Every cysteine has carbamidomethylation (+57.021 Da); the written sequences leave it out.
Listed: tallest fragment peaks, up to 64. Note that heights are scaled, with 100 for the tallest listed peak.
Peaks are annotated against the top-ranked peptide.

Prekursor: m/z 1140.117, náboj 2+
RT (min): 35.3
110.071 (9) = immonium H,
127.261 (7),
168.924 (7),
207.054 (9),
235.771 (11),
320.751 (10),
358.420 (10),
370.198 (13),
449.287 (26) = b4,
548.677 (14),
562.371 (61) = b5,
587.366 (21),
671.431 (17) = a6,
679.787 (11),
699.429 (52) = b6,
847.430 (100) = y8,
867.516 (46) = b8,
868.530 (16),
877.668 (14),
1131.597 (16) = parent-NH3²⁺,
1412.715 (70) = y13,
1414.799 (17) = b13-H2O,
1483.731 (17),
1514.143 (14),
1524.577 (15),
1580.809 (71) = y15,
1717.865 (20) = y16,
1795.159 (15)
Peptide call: IVVHLHPAPPNKEPGPFQSSK (90%)
Modifications: none
Chemical formula: C105H163N29O28
Explained intensity: 71%
Cleavages seen: 5 of 20
From protein: Vacuolar protein-sorting-associated protein 36 (VPS36, Q86VN1)
Location: 82-102
Measured neutral mass: 2278.219 Da

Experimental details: Species: Homo sapiens. Proteins were proteolysed with trypsin. Peptide fragmentation: HCD.